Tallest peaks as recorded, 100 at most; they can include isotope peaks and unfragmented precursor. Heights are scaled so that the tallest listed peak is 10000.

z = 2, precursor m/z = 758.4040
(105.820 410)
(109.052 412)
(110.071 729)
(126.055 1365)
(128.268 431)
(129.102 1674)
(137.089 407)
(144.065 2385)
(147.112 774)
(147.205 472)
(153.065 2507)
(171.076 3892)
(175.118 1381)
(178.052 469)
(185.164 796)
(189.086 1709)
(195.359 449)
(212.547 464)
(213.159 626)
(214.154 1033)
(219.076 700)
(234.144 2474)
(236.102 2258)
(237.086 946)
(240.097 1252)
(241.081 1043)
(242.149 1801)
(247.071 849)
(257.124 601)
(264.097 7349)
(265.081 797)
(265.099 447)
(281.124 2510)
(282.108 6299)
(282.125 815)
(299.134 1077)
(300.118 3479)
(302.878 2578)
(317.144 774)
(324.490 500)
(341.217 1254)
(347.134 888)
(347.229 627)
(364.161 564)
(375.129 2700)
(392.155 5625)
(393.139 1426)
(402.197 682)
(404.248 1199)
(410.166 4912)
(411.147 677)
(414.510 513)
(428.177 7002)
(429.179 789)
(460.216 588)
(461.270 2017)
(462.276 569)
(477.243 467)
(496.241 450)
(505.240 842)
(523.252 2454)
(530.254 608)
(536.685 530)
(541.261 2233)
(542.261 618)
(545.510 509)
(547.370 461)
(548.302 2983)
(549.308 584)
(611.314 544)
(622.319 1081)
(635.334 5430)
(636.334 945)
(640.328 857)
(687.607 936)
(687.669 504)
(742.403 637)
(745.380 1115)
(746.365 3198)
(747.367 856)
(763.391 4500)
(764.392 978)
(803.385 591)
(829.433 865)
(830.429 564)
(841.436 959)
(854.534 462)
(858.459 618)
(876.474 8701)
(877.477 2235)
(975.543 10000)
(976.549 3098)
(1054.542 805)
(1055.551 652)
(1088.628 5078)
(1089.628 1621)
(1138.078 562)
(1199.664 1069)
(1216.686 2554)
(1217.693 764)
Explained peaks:
ion	m/z
y1	147.112
y2	234.144
y3	347.229
y4	404.248
y5	461.270
y6	548.302
y7	635.334
y8	763.391
y9	876.474
y10	975.543
y11	1088.628
y12	1216.686
b2	300.118
b3	428.177
b4	541.261
b5	640.328
y1-18	129.102
y8-18	745.380
y8-17	746.365
y9-18	858.459
y12-17	1199.664
b2-18	282.108
b3-18	410.166
b3-17	411.147
b4-18	523.252
b5-18	622.319
a1	144.065
IV-28 internal	185.164
IV internal	213.159
QI-28 internal	214.154
QI internal	242.149
QQ internal	257.124
QIV internal	341.217
b3 iso1	429.179
y5 iso1	462.276
b4 iso1	542.261
y6 iso1	549.308
y7 iso1	636.334
y8-17 iso1	747.367
y8 iso1	764.392
y9 iso1	877.477
y10 iso1	976.549
y11 iso1	1089.628
y12 iso1	1217.693
ID: (+42.01)-EQQIVIQSSGGLSK - 65%
Measured neutral mass: 1514.793 Da

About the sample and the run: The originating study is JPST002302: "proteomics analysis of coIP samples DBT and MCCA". Organism of origin: Mus musculus. Digest: trypsin. How were the spectra acquired? On Q Exactive, using HCD.